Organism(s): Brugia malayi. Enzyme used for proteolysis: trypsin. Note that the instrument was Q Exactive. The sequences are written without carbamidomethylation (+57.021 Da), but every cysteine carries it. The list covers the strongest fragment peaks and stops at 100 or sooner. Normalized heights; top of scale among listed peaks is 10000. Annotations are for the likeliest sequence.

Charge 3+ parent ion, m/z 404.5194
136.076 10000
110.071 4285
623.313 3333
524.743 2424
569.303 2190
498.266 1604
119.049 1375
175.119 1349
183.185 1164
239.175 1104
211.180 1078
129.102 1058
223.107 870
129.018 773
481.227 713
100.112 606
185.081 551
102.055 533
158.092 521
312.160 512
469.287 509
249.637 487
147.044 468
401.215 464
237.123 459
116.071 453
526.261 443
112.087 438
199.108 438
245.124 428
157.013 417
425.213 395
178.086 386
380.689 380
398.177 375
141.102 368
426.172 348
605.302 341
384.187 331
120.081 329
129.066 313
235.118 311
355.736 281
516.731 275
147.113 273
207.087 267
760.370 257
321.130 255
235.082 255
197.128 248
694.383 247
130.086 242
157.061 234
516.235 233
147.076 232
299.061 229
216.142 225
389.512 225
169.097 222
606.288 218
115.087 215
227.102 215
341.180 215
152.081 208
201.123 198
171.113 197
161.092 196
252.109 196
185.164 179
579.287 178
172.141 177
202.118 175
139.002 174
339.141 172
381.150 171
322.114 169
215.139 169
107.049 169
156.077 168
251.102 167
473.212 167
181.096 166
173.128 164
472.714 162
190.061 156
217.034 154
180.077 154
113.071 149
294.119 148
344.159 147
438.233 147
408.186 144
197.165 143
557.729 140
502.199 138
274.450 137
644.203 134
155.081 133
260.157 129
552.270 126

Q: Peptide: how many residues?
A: 10 residues in total.

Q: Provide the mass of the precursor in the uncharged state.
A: The expression (m/z − 1.00728) × 3 evaluates to 1210.536 Da.

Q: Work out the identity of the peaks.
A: y1 +R at 175.119, y3 +YS at 425.213, y4 +T at 526.261, y5 +P at 623.313, y5++ at 312.160, y6 +H at 760.370, y6++ at 380.689, y8++ +SN at 481.227, y9++ +S at 524.743, b2 +YS at 251.102, y1-NH3 at 158.092, y2-NH3 at 245.124, y3-NH3 at 408.186, y5-H2O at 605.302, y5-NH3 at 606.288, y8-NH3++ at 472.714, y9-NH3++ at 516.235, a2 at 223.107, int. PT-CO at 171.113, int. PT-H2O at 181.096, int. PT at 199.108, int. HP at 235.118, int. NH at 252.109, int. SNH-H2O at 321.130, int. SNH at 339.141, int. SSNH at 426.172, Imm-H at 110.071, Imm-R-NH3 at 112.087, Imm-Y at 136.076, y8-NH3++ isotope at 473.212, y9-NH3++ isotope at 516.731

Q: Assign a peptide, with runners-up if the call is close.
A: YSSNHPTYSR
Probability correct: 99%
Other contenders: -

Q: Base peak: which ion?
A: At m/z 136.076: Imm-Y, corresponding to the immonium ion of tyrosine.

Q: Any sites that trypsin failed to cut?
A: Zero.

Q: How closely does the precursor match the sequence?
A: Taking 404.5195 as the calculated m/z, the error equals -0.3 ppm.

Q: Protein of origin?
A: Bm2291 (Bm2291, A0A0H5SDM0), residues 230 to 239.